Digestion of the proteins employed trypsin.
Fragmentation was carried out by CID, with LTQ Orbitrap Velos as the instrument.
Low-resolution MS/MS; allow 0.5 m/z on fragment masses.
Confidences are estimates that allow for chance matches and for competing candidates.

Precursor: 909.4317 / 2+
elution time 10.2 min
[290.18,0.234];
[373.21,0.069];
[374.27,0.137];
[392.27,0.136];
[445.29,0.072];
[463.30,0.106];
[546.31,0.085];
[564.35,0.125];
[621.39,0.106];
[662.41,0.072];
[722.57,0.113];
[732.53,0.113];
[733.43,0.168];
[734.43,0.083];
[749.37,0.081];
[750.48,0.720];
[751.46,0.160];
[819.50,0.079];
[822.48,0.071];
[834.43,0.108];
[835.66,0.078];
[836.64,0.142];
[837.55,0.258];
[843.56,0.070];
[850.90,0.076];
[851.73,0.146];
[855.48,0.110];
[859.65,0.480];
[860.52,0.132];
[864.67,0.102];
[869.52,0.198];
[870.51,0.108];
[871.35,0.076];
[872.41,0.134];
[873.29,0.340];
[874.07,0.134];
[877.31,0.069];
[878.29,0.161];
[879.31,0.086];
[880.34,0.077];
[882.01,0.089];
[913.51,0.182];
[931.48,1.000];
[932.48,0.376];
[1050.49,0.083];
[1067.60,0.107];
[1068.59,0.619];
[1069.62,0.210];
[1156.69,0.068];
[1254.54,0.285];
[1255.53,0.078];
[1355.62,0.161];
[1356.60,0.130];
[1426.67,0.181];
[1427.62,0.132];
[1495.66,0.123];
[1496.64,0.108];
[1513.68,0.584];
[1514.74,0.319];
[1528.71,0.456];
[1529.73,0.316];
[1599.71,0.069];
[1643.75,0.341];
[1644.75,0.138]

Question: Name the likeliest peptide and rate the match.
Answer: (itraq8)-SATGEHPTAQEDDR (99%)

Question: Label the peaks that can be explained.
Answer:
m/z 290.18: y2
m/z 392.27: b1
m/z 445.29: b2-H2O
m/z 463.30: b2
m/z 546.31: b3-H2O
m/z 564.35: b3
m/z 621.39: b4
m/z 662.41: y5
m/z 732.53: b5-H2O
m/z 733.43: y6
m/z 734.43: y6 iso1
m/z 750.48: b5
m/z 751.46: b5 iso1
m/z 822.48: b13^2+
m/z 834.43: y7
m/z 869.52: b6-H2O
m/z 870.51: b6-H2O iso1
m/z 913.51: y8-H2O
m/z 931.48: y8
m/z 932.48: y8 iso1
m/z 1050.49: y9-H2O
m/z 1067.60: b8-H2O
m/z 1068.59: y9
m/z 1069.62: y9 iso1
m/z 1156.69: b9
m/z 1254.54: y11
m/z 1255.53: y11 iso1
m/z 1355.62: y12
m/z 1356.60: y12 iso1
m/z 1426.67: y13
m/z 1427.62: y13 iso1
m/z 1528.71: b12
m/z 1529.73: b12 iso1
m/z 1643.75: b13
m/z 1644.75: b13 iso1

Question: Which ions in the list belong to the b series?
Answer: b1, b2, b3, b4, b5, b9, b12 and b13.

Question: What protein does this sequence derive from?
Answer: Zinc finger protein 618 (Zfp618, A0ABK0LRP2, Rattus norvegicus), residues 869 to 882.